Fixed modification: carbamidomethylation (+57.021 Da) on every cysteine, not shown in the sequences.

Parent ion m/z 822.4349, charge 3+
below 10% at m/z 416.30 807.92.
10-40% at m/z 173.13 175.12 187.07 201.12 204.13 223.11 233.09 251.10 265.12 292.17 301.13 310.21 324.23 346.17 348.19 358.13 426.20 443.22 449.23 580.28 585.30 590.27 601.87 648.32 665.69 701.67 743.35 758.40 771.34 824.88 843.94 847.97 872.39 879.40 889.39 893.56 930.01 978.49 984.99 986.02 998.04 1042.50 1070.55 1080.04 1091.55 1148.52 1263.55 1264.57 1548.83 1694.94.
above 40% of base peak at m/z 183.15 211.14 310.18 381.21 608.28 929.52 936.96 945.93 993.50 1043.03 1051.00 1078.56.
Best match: GENGLHYTYLDTVGRPVIVAYK (confidence 99%)
Modified residues: none | Theoretical neutral mass: 2464.2751 Da | Explained intensity: 47% | Cleavages seen: 12 of 21 | Source protein: Dolichyl-diphosphooligosaccharide--protein glycosyltransferase subunit 1 (DPMN_005286, A0A9D4MRV9) | Location: 390-411 | Protein's organism: Dreissena polymorpha | Order taken from the database: G1-E2, N3-G4, Y9-L10, T12-V17, Y21-K22
What each peak is:
internal TV-CO 173.13
b(2) 187.07
internal TV 201.12
internal YT 265.12
y(2)-H2O 292.17
internal HY 301.13
y(2) 310.18
internal PVI 310.21
b(4) 358.13
y(3) 381.21
a(6) 580.28
b(6)-H2O 590.27
y(11) 2+ 601.87
b(6) 608.28
a(7) 743.35
b(7) 771.34
y(15) 2+ 847.97
b(8) 872.39
b(17) 2+ 936.96
b(18)-NH3 2+ 984.99
b(18) 2+ 993.50
y(17) 2+ 998.04
b(19) 2+ 1043.03
b(20) 2+ 1078.56
b(10) 1148.52
b(11) 1263.55
y(15) 1694.94

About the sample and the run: This one is from Dreissena polymorpha. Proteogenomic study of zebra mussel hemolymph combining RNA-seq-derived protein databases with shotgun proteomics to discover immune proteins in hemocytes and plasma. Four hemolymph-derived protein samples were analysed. The sample was digested using trypsin. Mass spectrometer used: Q Exactive.